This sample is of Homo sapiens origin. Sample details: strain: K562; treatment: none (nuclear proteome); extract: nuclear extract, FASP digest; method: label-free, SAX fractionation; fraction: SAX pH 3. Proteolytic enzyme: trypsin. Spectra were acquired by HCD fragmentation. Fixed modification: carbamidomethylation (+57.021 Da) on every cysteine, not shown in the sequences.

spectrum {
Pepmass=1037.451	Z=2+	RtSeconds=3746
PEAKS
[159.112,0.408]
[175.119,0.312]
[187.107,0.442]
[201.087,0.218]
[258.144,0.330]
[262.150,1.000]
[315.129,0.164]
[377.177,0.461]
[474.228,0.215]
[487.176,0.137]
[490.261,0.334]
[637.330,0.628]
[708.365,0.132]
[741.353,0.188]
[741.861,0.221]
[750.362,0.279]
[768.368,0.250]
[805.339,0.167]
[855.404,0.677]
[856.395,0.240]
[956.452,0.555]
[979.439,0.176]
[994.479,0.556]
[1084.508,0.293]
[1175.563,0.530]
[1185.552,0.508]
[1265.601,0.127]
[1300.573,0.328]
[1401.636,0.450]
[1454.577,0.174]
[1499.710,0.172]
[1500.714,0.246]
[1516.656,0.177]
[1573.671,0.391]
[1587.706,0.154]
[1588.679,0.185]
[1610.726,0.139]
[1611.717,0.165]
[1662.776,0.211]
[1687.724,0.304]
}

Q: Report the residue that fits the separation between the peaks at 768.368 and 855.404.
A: Difference 87.036, in line with serine (S) (residue mass 87.032).

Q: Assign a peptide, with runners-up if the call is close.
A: SVAENGDTDTQTSMFLDSR
Probability: 99%
Other possibilities: none in contention

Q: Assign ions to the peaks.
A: 175.119 (y1), 262.150 (y2), 377.177 (y3), 490.261 (y4), 637.330 (y5), 768.368 (y6), 855.404 (y7), 956.452 (y8), 1084.508 (y9), 1185.552 (y10), 1300.573 (y11), 1401.636 (y12), 1516.656 (y13), 1573.671 (y14), 1687.724 (y15), 187.107 (b2), 258.144 (b3), 750.362 (y6-H2O), 159.112 (a2), 201.087 (int AE), 315.129 (int AEN)

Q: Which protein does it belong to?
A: ZZ-type zinc finger-containing protein 3 (ZZZ3, Q8IYH5), residues 238 to 256.

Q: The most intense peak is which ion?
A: That's y2 at m/z 262.150, in other words the last 2 residues (SR), charge 1+.